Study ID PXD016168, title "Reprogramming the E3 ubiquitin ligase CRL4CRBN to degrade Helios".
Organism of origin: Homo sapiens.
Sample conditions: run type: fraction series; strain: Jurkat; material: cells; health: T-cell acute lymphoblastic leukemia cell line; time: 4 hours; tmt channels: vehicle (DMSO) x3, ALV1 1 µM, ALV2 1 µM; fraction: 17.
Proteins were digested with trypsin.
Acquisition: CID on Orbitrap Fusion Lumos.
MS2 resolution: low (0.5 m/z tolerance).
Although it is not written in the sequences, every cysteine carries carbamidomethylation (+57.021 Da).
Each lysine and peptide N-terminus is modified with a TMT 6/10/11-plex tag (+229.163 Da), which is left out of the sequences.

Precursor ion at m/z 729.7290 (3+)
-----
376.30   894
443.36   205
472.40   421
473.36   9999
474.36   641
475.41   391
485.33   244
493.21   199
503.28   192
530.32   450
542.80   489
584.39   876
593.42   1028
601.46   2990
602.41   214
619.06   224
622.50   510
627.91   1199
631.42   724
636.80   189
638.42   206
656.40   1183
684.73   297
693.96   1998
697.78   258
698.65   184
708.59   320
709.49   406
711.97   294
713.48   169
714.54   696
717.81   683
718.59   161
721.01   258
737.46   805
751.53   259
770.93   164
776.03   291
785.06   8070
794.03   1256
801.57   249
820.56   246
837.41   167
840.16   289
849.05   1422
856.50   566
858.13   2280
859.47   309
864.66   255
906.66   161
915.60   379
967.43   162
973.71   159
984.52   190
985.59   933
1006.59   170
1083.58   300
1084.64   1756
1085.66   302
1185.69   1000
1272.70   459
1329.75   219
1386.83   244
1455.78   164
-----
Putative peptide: SYGTAFEVTSGGSLQPK
Confidence: almost certain, 99%
Not ruled out: n/a
Modifications: only the fixed ones
Chemical formula: C92[13C]8H157N21[15N]2O31
Precursor error: +1.2 ppm
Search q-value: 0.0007
Protein match: tRNA (adenine(58)-N(1))-methyltransferase non-catalytic subunit TRM6 (TRMT6, Q9UJA5)
Location: 61-77
Species: Homo sapiens
Annotation: 473.36 = y_2 | 785.06 = b_14-H2O^2 | 601.46 = y_3 | 858.13 = b_15^2 | 693.96 = b_12^2 | 1084.64 = b_8 | 849.05 = b_15-H2O^2 | 794.03 = b_14^2 | 627.91 = b_10-H2O^2 | 656.40 = b_11-H2O^2 | 1185.69 = b_9 | 985.59 = b_7 | 376.30 = y_1 | 584.39 = y_3-NH3 or b_9-H2O^2 | 737.46 = b_13^2 | 714.54 = y_4 | 474.36 = y_2+i | 856.50 = b_6 | 542.80 = b_8^2 | 1272.70 = b_10 | 709.49 = b_5 | 915.60 = y_7 | 801.57 = y_5 | 1386.83 = b_12 | 1329.75 = b_11 | 602.41 = y_3+i | 638.42 = b_4